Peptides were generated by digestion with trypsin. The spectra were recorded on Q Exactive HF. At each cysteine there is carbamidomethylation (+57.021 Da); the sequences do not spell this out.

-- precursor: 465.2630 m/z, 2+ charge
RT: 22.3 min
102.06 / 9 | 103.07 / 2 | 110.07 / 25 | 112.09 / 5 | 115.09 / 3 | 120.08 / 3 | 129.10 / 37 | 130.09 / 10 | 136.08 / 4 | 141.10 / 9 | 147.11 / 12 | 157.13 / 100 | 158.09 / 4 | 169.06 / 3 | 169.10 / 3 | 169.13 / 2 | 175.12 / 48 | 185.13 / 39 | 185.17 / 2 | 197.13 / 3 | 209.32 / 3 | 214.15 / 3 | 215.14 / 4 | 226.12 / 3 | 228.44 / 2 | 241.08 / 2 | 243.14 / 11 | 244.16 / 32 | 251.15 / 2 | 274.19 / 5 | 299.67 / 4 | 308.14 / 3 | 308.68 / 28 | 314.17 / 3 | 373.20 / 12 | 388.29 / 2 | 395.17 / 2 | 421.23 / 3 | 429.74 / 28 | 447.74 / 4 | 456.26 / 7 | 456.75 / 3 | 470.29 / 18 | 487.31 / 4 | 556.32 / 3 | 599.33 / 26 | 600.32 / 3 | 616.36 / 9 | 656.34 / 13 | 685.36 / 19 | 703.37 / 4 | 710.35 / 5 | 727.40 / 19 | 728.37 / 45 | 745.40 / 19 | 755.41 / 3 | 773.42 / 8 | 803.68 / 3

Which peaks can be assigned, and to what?
y1 +R (175.12), y2 +V (274.19), y4 +GR (487.31), y4++ (244.16), y5 +E (616.36), y5++ (308.68), y6 +E (745.40), y6++ (373.20), y7++ +L (429.74), b2 +AL (185.13), b3 +E (314.17), b6 +EGR (656.34), b7 +V (755.41), y1-NH3 (158.09), y4-NH3 (470.29), y5-NH3 (599.33), y5-H2O++ (299.67), y6-NH3 (728.37), y7-NH3++ (421.23), a2 (157.13), precursor-H2O++ (456.26), precursor-NH3++ (456.75), internal LE-CO (215.14), internal LE (243.14), immonium E (102.06), immonium R-NH3 (112.09)

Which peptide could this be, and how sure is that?
ALEEGRVR
Estimated confidence: near certain

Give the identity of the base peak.
The ion at m/z 157.13 is a2, corresponding to the first 2 residues (AL), charge 1+, minus CO.

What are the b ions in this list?
b2, b3, b6 and b7.

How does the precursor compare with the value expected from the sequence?
The computed m/z is 465.2618; the error is therefore +2.6 ppm.

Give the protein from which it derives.
Branched-chain-amino-acid aminotransferase, mitochondrial (BCAT2, O15382), residues 326 to 333.